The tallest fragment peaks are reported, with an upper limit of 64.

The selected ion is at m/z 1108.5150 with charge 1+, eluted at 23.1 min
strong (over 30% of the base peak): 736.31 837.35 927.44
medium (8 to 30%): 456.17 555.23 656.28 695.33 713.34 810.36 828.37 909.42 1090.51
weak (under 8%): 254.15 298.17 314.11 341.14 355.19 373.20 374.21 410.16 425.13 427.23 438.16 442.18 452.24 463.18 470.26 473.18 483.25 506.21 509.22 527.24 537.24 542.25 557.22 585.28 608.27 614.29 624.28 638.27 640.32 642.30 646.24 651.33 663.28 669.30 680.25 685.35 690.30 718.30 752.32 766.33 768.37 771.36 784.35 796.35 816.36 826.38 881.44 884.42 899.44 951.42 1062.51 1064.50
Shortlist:
* GTITPDGADVY	99%
Mods: none; Share of listed intensity explained: 75%; Bonds covered: 8 of 10; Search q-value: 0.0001; Observed mass: 1107.508 Da; Residues whose order the peaks leave open: G1-I3
Annotated peaks:
- internal PDGA, 341.14
- b4, 373.20
- b4 isotope, 374.21
- internal PDGAD, 456.17
- b5, 470.26
- internal PDGADV, 555.23
- b6, 585.28
- b7-H2O, 624.28
- b7, 642.30
- a8, 685.35
- b8-H2O, 695.33
- b8, 713.34
- y7-H2O, 718.30
- y7, 736.31
- b9-H2O, 810.36
- b9, 828.37
- y8, 837.35
- a10, 899.44
- b10-H2O, 909.42
- b10, 927.44
- parent-H2O, 1090.51

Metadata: Taxonomy: Homo sapiens. Data were acquired on peptides that had not been treated with a protease. Acquisition instrument: Bruker Daltonics timsTOF series.